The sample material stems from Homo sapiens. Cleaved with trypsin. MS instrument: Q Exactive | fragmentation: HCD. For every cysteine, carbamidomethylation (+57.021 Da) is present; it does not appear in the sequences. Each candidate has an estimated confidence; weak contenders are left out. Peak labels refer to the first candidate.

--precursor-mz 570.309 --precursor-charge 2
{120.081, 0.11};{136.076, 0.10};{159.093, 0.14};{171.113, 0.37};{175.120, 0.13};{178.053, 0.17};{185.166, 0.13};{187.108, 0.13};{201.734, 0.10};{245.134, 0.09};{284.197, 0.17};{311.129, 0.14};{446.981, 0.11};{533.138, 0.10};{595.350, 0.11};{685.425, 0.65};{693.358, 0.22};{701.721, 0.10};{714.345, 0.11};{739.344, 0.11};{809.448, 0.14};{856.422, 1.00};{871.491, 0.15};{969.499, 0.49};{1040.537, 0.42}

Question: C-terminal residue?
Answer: Arginine, symbol R.

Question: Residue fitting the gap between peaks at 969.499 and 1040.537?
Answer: The interval measures 71.038 and matches alanine (A), residue mass 71.037.

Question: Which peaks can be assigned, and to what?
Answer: y6 (856.42) | y7 (969.50) | y8 (1040.54) | b2 (171.11) | y5 (693.36) | b3 (284.20) | y1 (175.12) | F immonium (120.08) | Y immonium (136.08)

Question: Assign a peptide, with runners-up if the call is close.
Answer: VAIYEEFLR
Assignment confidence: very strong, 99%

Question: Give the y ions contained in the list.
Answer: y1, y5, y6, y7 and y8.

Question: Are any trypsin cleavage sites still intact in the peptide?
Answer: Count: 0.